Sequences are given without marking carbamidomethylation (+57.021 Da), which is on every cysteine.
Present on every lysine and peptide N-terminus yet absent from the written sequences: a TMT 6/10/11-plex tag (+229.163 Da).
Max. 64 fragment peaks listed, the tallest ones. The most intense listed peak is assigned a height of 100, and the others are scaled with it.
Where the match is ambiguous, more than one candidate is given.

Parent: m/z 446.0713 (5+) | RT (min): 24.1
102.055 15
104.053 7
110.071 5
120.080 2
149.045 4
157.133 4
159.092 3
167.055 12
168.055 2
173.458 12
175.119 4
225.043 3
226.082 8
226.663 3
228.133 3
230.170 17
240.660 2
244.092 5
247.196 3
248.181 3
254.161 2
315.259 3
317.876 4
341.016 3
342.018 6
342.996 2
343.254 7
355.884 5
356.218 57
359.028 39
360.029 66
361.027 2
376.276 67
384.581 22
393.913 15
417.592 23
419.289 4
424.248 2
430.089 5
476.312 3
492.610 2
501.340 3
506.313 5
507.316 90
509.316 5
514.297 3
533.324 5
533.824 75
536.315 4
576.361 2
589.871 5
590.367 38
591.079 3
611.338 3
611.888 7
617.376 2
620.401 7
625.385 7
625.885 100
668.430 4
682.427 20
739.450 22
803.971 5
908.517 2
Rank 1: LHKNDIAINELMK
P(correct): 0.99
Mods: only the fixed ones; Chemical formula: C91[13C]12H175N22[15N]3O26S; Calculated monoisotopic mass: 2225.3174 Da; Bonds covered: 12 of 12; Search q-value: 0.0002; Source protein: 26S proteasome non-ATPase regulatory subunit 7 (PSMD7, P51665); Protein's organism: Homo sapiens; Stretches of unproven order: none
Fragment ions:
102.055 15 imm E
104.053 7 imm M
110.071 5 imm H
120.080 2 ?
149.045 4 ?
157.133 4 ?
159.092 3 ?
167.055 12 ?
168.055 2 ?
173.458 12 ?
175.119 4 ?
225.043 3 ?
226.082 8 internal-NE-H2O
226.663 3 ?
228.133 3 internal-IN
230.170 17 whole tag
240.660 2 b2++
244.092 5 internal-NE
247.196 3 ?
248.181 3 ?
254.161 2 y2++
315.259 3 a1
317.876 4 b4+++
341.016 3 ?
342.018 6 ?
342.996 2 ?
343.254 7 b1
355.884 5 ?
356.218 57 b5+++
359.028 39 ?
360.029 66 ?
361.027 2 ?
376.276 67 y1
384.581 22 ?
393.913 15 b6+++
417.592 23 b7+++
419.289 4 b3++
424.248 2 ?
430.089 5 ?
476.312 3 b4++
492.610 2 ?
501.340 3 ?
506.313 5 ?
507.316 90 y2
509.316 5 ?
514.297 3 ?
533.324 5 ?
533.824 75 b5++
536.315 4 b10+++
576.361 2 ?
589.871 5 ?
590.367 38 b6++
591.079 3 ?
611.338 3 ?
611.888 7 ?
617.376 2 b7-NH3++
620.401 7 y3
625.385 7 ?
625.885 100 b7++
668.430 4 ?
682.427 20 b8++
739.450 22 b9++
803.971 5 b10++
908.517 2 ?

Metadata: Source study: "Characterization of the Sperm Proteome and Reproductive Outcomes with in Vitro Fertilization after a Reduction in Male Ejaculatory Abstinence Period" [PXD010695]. Taxon: Homo sapiens. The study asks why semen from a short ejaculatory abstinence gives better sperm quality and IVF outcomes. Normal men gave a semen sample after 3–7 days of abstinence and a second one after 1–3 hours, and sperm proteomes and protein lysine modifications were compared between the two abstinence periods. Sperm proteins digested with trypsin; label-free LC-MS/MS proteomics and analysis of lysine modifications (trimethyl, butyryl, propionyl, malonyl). The sample was digested using trypsin. Setup: Orbitrap Fusion, HCD.